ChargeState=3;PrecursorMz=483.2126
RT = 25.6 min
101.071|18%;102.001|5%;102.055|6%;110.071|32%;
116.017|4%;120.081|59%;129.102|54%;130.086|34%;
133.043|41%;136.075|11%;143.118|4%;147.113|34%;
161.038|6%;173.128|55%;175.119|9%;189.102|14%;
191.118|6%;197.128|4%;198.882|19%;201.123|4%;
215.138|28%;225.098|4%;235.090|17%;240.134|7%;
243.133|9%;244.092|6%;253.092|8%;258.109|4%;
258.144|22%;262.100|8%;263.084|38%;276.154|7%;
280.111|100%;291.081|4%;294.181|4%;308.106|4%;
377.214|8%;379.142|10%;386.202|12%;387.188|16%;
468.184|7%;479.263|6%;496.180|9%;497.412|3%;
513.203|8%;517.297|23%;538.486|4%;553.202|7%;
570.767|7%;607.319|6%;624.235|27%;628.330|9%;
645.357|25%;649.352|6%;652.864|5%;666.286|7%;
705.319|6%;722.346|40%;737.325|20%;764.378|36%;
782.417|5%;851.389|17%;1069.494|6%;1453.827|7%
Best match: C[+57.0215]FAGDDHQIQEK
Posterior probability: 99%
Formula: C60H90N18O22S | Theoretical neutral mass: 1446.6198 Da | Explained intensity: 54% | Backbone bonds with an ion: 7 of 11 | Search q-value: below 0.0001 | Source protein: F-actin-capping protein subunit alpha (G4LVU9) | Organism: Schistosoma mansoni | Precursor neutral mass: 1446.616 Da
Identified fragments: a2 (280.111), imm(F) (120.081), y1-H2O (129.102), a1 (133.043), y1 (147.113), y1-NH3 (130.086), imm(H) (110.071), y5 (645.357), y4 (517.297), y2-H2O (258.144), imm(Q) (101.071), y3-NH3 (387.188), y3-H2O (386.202), b3 (379.142), y5-NH3 (628.330), DDHQ internal (496.180), DH internal (253.092), y2 (276.154), y10²⁺ (570.767), imm(E) (102.055), AGD internal (244.092), y9 (1069.494), y6 (782.417), QE internal (258.109), b2 (308.106), DH-CO internal (225.098)
Probably mixed in: LEDQGQFK (2+, m/z 482.74): b2 (243.133), y2 (294.181), y4 (479.263), y5 (607.319), y6 (722.346), y7 (851.389)

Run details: In terms of species, the sample is from Schistosoma mansoni. Recorded for this sample: material: esophageal fragment of adult worm; time: adult, 45 days after mouse infection. Protease: trypsin. Mass spectrometer used: Q Exactive HF.